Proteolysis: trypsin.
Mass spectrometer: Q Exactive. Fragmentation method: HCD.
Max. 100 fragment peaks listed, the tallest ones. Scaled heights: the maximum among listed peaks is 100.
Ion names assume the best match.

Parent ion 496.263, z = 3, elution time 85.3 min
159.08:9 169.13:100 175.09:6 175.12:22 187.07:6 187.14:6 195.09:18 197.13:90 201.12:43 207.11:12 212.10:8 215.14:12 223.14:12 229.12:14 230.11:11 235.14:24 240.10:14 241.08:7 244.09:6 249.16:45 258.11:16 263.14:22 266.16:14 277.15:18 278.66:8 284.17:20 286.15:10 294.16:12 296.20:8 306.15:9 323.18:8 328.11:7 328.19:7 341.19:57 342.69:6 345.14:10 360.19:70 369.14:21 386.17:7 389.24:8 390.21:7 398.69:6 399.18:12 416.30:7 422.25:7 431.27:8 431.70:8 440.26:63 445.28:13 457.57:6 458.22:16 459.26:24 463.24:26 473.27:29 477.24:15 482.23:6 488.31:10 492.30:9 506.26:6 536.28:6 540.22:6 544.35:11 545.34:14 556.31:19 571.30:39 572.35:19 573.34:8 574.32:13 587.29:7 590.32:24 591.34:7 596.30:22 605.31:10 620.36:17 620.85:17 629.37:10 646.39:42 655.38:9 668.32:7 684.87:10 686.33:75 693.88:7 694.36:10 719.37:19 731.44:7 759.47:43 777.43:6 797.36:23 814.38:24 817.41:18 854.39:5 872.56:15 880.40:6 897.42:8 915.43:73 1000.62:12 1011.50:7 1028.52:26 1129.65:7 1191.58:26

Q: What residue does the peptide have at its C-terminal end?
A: Lysine, K.

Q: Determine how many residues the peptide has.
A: 13 amino acid residues.

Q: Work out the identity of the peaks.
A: y_2 284.17, y_3 341.19, y_4 440.26, y_5 571.30, y_5^2 286.15, y_6 686.33, y_7 814.38, y_8 915.43, y_8^2 458.22, y_9 1028.52, y_10 1191.58, y_10^2 596.30, y_12^2 694.36, y_12^3 463.24, b_2 197.13, b_3 296.20, b_4 459.26, y_2-H2O 266.16, y_3-H2O 323.18, y_4-H2O 422.25, y_6-H2O 668.32, y_7-NH3 797.36, y_7-H2O^2 398.69, y_7-NH3^2 399.18, y_8-H2O 897.42, y_9-NH3 1011.50, y_10-H2O^2 587.29, b_6-H2O 655.38, a_2 169.13, a_4 431.27, int IT-CO 187.14, int GH 195.09, int TQ-H2O 212.10, int IT 215.14, int TQ 230.11, int VY-CO 235.14, int QD 244.09, int YI-CO 249.16, int VY 263.14, int YI 277.15, int VGH 294.16, int TQD 345.14, int PVY 360.19, int PVYI 473.27, int YITQ 506.26, int PVYIT 574.32

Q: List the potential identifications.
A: VPVYITQDMVGHK
Confidence: 0.99